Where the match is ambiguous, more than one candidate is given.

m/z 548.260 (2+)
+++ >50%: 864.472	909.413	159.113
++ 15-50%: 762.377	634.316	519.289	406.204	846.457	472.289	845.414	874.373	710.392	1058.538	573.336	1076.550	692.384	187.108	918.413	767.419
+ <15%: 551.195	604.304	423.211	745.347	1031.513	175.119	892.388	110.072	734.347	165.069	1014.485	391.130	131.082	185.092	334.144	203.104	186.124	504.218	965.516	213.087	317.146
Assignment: SVM(+15.99)QDLGSSR, 0.99
PTMs: oxidation on M3; Molecular formula: C42H74N14O18S; Calculated monoisotopic mass: 1094.5026 Da; Matched intensity: 45%; Backbone bonds with an ion: 6 of 9; Source protein: E3 ubiquitin-protein ligase TRIP12 (TRIP12, Q14669); Protein positions: 1604-1613
Fragment ions:
175.12  y1 +R
406.20  y4 +GSS
519.29  y5 +L
634.32  y6 +D
762.38  y7 +Q
909.41  y8 +M(+15.99)
187.11  b2 +SV
334.14  b3 +M(+15.99)
745.35  y7-NH3
845.41  y8-CH4SO
892.39  y8-NH3
159.11  a2
391.13  internal-M(+15.99)QD

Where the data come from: Species of origin: Homo sapiens. Recorded for this sample: extract: MHC class I immunoprecipitated peptides. Take into account that no protease digestion was applied to these peptides. The measurements were made on orbitrap.